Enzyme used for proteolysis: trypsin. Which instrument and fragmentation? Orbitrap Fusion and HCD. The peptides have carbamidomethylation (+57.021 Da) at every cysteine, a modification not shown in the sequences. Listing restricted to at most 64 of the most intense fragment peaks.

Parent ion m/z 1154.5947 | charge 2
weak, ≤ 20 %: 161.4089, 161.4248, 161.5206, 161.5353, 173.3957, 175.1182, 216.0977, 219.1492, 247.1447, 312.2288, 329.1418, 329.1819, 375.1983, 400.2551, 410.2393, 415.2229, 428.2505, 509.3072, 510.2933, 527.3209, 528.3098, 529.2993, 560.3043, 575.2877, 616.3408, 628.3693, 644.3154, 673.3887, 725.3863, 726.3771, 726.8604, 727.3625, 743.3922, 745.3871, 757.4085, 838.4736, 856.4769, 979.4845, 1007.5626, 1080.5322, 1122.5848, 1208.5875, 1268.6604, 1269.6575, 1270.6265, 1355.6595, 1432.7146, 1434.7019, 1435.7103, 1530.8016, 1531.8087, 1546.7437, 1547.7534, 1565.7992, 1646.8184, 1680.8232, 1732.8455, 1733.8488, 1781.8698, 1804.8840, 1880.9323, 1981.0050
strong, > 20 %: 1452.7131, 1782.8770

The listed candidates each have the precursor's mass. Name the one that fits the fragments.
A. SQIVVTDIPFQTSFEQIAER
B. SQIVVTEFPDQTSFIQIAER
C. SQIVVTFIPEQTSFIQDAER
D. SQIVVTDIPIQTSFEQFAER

Option A.

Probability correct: 99%
Peak assignments: 175.1182 y1; 375.1983 y3; 616.3408 y5; 745.3871 y6; 979.4845 y8; 1080.5322 y9; 1208.5875 y10; 1355.6595 y11; 1452.7131 y12; 726.8604 y12(2+); 1565.7992 y13; 1680.8232 y14; 1781.8698 y15; 1880.9323 y16; 216.0977 b2; 329.1819 b3; 428.2505 b4; 527.3209 b5; 628.3693 b6; 743.3922 b7; 856.4769 b8; 1434.7019 y12-H2O; 410.2393 b4-H2O; 509.3072 b5-H2O; 510.2933 b5-NH3; 725.3863 b7-H2O; 838.4736 b8-H2O; 400.2551 a4; 312.2288 internal IVV; 727.3625 y12(2+) 13C; 1435.7103 y12-H2O 13C; 1782.8770 y15 13C
Another precursor seems to contribute: FVEQASVDYFDYAVIGDAVAK/2 at m/z 1154.06, with 247.1447 b2; 560.3043 y6; 673.3887 y7; 1268.6604 y12; 1546.7437 y14; 1732.8455 y16